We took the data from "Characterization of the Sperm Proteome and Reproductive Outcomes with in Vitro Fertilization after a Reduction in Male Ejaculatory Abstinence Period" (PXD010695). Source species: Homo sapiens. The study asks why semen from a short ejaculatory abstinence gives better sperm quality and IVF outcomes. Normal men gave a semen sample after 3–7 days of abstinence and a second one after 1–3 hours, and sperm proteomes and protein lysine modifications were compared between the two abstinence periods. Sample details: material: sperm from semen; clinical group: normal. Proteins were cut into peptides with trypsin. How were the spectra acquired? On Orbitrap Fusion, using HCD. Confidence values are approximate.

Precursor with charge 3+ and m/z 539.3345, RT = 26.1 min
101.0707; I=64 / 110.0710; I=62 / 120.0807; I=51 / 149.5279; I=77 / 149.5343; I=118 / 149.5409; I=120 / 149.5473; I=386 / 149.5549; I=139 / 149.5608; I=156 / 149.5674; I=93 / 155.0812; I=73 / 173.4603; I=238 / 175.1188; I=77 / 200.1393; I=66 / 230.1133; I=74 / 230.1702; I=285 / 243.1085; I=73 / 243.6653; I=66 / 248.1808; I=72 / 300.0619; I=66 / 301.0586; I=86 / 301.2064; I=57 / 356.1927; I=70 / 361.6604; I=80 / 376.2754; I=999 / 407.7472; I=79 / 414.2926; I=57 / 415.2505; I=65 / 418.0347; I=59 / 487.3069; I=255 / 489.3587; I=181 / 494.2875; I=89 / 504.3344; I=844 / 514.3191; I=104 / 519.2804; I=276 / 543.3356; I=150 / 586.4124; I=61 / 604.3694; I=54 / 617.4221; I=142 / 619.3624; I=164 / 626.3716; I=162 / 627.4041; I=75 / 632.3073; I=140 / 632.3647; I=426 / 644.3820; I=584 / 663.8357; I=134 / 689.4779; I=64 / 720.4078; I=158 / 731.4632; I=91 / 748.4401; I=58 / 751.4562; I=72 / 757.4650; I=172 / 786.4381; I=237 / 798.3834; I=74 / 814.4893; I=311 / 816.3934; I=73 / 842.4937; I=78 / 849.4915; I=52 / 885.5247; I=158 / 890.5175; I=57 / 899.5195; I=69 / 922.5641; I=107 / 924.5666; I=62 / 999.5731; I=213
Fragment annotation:
imm. Q	101.0707
tag ion	230.1702
int GAN	243.1085
b1	301.2064
int NLQ	356.1927
y1	376.2754
b2	414.2926
y2-NH3	487.3069
y2	504.3344
b3	543.3356
y3	617.4221
b4-H2O	626.3716
b4	644.3820
y4	731.4632
b5	757.4650
b6	814.4893
y6-NH3	842.4937
b7	885.5247
b8	999.5731
Suggested sequence: (tmt)-ALETIGANLQK(tmt)
How sure: 90%
Formula: C66[13C]8H128N16[15N]2O21 | Theoretical neutral mass: 1614.9711 Da | Explained intensity: 48% | Backbone bonds with an ion: 10 of 10 | Precursor neutral mass: 1614.982 Da | Residues whose order the peaks leave open: none